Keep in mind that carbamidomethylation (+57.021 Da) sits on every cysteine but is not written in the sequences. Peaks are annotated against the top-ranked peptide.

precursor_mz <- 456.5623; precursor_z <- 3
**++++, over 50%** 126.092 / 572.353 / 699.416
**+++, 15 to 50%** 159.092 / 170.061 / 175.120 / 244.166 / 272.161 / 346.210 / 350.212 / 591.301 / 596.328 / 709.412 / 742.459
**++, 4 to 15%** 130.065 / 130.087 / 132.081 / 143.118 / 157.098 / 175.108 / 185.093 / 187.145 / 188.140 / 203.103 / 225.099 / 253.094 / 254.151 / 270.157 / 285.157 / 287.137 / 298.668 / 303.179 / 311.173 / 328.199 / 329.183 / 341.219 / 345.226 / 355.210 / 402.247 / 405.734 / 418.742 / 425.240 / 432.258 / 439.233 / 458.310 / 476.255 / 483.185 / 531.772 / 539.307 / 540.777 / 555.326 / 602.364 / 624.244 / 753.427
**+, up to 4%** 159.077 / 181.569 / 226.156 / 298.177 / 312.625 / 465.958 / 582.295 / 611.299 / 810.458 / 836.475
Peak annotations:
* 175.120 = y1+ +R
* 345.226 = y2+ +K(ac)
* 432.258 = y3+ +S
* 602.364 = y4+ +K(ac)
* 699.416 = y5+ +P
* 350.212 = y5++
* 836.475 = y6+ +H
* 418.742 = y6++
* 476.255 = y7++ +D
* 540.777 = y8++ +E
* 591.301 = y9++ +T
* 328.199 = y2-NH3+
* 531.772 = y8-H2O++
* 582.295 = y9-H2O++
* 483.185 = int(TEDH)
* 126.092 = K(ac)-NH3 immonium
* 143.118 = K(ac) immonium
* 159.092 = W immonium
Putative peptide: WTEDHPK(ac)SK(ac)R
Confidence: 90%
Could also be: none found
Formula: C60H90N18O19 | Intensity explained: 39% | Bond coverage: 9 of 9 | From protein: GPI-anchor transamidase (GPI8, P49018) | Residues: 132-141 | Order not shown by the fragments: none

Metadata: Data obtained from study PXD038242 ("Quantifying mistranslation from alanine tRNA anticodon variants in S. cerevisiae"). Derived from Saccharomyces cerevisiae. Experimental condition: material: cells; medium: medium lacking leucine and uracil. Digestion: trypsin. Note that the data were acquired on Orbitrap Eclipse with HCD fragmentation.